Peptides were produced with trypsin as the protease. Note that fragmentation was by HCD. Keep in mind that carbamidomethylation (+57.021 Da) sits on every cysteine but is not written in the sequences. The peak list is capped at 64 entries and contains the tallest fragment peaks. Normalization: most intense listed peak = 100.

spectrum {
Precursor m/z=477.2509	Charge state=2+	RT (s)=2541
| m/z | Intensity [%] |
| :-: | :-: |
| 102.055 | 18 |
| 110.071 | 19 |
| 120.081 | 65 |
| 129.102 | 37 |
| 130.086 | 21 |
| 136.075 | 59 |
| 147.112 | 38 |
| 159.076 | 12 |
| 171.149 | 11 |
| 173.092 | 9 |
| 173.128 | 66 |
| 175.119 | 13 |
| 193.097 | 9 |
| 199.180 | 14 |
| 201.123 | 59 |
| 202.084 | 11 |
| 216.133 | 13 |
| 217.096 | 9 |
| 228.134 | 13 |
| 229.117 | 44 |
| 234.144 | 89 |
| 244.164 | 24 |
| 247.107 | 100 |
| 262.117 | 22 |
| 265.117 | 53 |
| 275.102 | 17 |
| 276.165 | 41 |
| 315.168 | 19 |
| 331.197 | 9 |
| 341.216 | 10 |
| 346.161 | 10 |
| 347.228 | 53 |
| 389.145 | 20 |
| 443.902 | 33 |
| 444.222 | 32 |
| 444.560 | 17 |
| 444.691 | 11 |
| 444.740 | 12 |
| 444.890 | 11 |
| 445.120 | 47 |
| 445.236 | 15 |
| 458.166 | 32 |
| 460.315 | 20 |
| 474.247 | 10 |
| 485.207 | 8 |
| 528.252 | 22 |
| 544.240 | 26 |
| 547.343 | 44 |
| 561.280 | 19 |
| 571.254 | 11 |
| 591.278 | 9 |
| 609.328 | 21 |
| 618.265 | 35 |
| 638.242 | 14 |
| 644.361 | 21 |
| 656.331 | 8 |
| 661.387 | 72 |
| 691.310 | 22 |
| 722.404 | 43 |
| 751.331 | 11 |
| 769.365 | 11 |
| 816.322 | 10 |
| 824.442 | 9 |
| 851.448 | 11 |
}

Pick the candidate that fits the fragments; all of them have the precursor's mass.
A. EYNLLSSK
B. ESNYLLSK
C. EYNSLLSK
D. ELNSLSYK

EYNSLLSK, listed as C. Tally of matched b and y ions: 6 for A, 5 for B, 8 for C and 2 for D.

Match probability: 0.99
Annotation: {"147.112": "y1", "234.144": "y2", "347.228": "y3", "460.315": "y4", "547.343": "y5", "661.387": "y6", "331.197": "y6²⁺", "824.442": "y7", "129.102": "y1-H2O", "130.086": "y1-NH3", "216.133": "y2-H2O", "644.361": "y6-NH3", "275.102": "b2-H2O", "389.145": "b3-H2O", "102.055": "a1", "265.117": "a2", "315.168": "int NSL", "136.075": "immonium Y"}